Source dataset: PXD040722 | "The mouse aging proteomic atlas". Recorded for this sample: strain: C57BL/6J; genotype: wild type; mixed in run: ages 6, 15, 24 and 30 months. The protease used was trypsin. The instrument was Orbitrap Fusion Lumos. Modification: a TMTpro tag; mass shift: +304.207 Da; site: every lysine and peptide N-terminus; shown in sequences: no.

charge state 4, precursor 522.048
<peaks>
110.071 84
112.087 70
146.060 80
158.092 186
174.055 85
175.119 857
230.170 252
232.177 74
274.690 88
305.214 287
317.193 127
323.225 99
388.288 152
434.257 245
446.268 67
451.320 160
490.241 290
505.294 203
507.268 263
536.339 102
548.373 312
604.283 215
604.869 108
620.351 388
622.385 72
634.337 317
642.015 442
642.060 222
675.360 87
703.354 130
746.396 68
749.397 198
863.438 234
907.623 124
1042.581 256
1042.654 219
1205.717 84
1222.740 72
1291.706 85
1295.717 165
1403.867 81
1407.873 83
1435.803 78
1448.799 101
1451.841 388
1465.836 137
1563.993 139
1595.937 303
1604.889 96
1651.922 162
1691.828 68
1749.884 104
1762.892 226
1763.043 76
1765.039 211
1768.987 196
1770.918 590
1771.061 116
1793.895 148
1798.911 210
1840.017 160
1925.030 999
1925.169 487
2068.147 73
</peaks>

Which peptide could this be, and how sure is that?
EAEKRNELW(kyn)AAR
Reliability: 90%

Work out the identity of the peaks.
* 112.087 = Imm-R-NH3
* 158.092 = y1-NH3
* 175.119 = y1
* 305.214 = intact tag
* 317.193 = y3
* 434.257 = b1
* 446.268 = b6^3
* 490.241 = y4-NH3
* 505.294 = b2
* 507.268 = y4
* 620.351 = y5
* 634.337 = b3
* 749.397 = y6
* 863.438 = y7
* 1205.717 = b5-NH3
* 1222.740 = b5
* 1448.799 = b7-NH3
* 1451.841 = y9
* 1465.836 = b7
* 1651.922 = y11
* 1768.987 = b9
* 1840.017 = b10

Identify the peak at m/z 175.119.
m/z 175.119 is identified as y1, representing the last residue (R), charge 1+.